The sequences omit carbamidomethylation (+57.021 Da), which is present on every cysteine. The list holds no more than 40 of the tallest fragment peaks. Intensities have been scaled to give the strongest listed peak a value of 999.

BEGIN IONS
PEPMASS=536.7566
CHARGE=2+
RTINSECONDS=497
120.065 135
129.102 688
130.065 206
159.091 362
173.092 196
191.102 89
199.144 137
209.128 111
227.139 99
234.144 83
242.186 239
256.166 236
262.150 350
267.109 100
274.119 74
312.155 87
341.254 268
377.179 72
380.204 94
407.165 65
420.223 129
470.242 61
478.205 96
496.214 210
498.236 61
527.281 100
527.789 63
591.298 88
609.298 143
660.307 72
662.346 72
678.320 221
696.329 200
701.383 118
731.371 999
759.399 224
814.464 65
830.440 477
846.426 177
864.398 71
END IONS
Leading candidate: EHSAAISWAT
Confidence in the match: confident
Bond coverage: 6 of 9
Measured neutral mass: 1071.499 Da
Fragment ions: {"Imm-W": 159.091, "internal-AAI": 256.166, "b7-H2O": 678.320, "b5": 496.214, "b7": 696.329, "y2-H2O": 173.092, "b6": 609.298, "y1": 120.065, "b2": 267.109, "b5-H2O": 478.205, "y2": 191.102, "y3": 377.179, "b8-H2O": 864.398, "b4-H2O": 407.165}

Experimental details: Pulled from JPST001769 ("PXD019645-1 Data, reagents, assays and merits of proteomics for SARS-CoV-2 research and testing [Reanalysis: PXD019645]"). Cell line proteomes, likely fractionated for deep coverage and in part stable isotope labelled; LC-MS/MS on Orbitrap Fusion Lumos; reprocessed with MaxQuant. Proteins were cut into peptides with trypsin. Instrument: Orbitrap Fusion Lumos.